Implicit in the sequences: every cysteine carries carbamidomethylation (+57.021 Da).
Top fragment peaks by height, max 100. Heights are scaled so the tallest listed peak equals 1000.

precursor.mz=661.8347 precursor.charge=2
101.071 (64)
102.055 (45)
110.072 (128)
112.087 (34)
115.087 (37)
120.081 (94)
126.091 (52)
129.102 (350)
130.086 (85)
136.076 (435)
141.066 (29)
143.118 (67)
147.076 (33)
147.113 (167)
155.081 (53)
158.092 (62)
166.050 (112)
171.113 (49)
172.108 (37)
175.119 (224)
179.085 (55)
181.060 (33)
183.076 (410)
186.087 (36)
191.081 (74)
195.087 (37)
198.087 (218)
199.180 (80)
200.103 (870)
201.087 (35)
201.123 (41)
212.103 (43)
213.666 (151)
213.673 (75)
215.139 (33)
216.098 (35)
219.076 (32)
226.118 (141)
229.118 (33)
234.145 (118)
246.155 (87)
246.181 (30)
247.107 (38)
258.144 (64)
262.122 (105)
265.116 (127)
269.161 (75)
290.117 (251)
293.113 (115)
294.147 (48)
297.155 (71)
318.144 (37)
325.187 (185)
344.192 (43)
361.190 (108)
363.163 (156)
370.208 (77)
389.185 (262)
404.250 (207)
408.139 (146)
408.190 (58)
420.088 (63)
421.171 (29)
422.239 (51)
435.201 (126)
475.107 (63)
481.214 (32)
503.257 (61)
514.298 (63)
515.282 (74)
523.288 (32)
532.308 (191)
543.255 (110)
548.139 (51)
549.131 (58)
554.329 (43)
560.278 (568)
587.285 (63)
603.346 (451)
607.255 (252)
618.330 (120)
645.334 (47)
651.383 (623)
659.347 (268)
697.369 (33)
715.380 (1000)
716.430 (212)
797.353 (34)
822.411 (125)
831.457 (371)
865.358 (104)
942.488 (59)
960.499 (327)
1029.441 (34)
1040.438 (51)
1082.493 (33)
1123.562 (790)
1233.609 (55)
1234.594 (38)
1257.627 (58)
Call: AQYEDIAQK[Acetyl]SK [90%]
Modifications: acetylation on K9
Explained intensity: 43%
Backbone bonds with an ion: 9 of 10
Neutral mass: 1321.655 Da
Ion assignments:
101.07 imm Q
102.06 imm E
126.09 imm K(ac)-NH3
129.10 y1-H2O
130.09 y1-NH3
136.08 imm Y
143.12 imm K(ac)
147.11 y1
172.11 a2
183.08 b2-NH3
200.10 b2
234.15 y2
363.16 b3
370.21 int AQK[Acetyl]
404.25 y3
408.14 int YED
421.17 int QYE
514.30 y4-H2O
515.28 y4-NH3
532.31 y4
603.35 y5
716.43 y6
831.46 y7
942.49 y8-H2O
960.50 y8
1123.56 y9
1233.61 y10-H2O
1234.59 y10-NH3

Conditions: Biological source: Nicotiana benthamiana. Conditions of this sample: material: leaf; extract: streptavidin-enriched biotinylated proteins; treatment: biotin labelling; method: Q Exactive HF, top7; pooled peak list. The enzyme used for digestion was trypsin. Note that fragments of known charge are reported as if singly charged.